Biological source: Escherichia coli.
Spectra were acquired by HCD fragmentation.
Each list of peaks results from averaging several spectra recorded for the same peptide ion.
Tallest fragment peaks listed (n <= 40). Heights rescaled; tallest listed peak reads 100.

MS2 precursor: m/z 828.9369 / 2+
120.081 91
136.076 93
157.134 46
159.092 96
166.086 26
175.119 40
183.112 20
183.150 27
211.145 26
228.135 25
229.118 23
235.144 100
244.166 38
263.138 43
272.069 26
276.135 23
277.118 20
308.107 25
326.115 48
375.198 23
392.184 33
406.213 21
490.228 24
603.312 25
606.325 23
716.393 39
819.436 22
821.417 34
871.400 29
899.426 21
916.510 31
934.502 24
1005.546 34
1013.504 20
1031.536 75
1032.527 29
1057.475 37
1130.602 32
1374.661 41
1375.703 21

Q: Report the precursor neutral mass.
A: Neutral mass: 1655.859 Da; formula: (m/z − 1.00728) × 2.

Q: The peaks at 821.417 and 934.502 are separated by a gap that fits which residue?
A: It works out to 113.085, which fits leucine or isoleucine (L/I) (residue mass 113.084).

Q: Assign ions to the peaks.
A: 406.213 = y3 +MQK | 606.325 = y5 +SL | 821.417 = y7 +SQ | 934.502 = y8 +L | 1005.546 = y9 +A | 263.138 = b2 +YV | 392.184 = b3 +E | 916.510 = y8-H2O | 235.144 = a2 | 120.081 = imm(F) | 136.076 = imm(Y)

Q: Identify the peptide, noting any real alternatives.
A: YVEFLALSQSLMQK, near certain

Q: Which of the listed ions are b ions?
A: b2 and b3.

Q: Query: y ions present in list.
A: y3, y5, y7, y8 and y9.